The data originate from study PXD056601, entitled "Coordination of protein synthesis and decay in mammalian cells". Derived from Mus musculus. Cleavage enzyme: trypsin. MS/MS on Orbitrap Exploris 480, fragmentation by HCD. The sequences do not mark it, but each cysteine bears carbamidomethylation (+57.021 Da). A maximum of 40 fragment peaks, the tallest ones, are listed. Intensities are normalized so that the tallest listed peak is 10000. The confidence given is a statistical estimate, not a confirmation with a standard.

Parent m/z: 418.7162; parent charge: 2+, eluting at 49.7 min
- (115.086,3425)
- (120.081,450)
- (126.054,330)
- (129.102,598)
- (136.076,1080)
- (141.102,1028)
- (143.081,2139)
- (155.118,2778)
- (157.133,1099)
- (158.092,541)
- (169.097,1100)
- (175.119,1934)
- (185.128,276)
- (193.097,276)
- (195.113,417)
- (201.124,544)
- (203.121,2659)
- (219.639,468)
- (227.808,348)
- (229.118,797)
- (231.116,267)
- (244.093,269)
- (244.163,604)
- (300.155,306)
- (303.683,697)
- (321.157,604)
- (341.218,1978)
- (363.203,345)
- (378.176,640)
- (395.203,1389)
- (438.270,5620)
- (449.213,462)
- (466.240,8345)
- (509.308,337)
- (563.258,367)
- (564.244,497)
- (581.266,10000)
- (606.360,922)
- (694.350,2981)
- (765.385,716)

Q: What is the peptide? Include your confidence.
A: AAIDAGYR
Estimated confidence: high, 99%

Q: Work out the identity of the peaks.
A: 115.09 [a2], 136.08 [imm(Y)], 143.08 [b2], 157.13 [AI-CO internal], 158.09 [y1-NH3], 175.12 [y1], 185.13 [AI internal], 201.12 [ID-CO internal], 229.12 [ID internal], 244.09 [DAG internal], 300.16 [AID internal], 321.16 [y2-NH3], 378.18 [y3-NH3], 395.20 [y3], 449.21 [y4-NH3], 466.24 [y4], 563.26 [y5-H2O], 564.24 [y5-NH3], 581.27 [y5], 694.35 [y6], 765.39 [y7]
Likely interfering peptide: VMPAPPPK, charge 2, m/z 418.74; its peaks: 231.12 [b2], 244.16 [y2], 341.22 [y3], 438.27 [y4], 509.31 [y5], 606.36 [y6]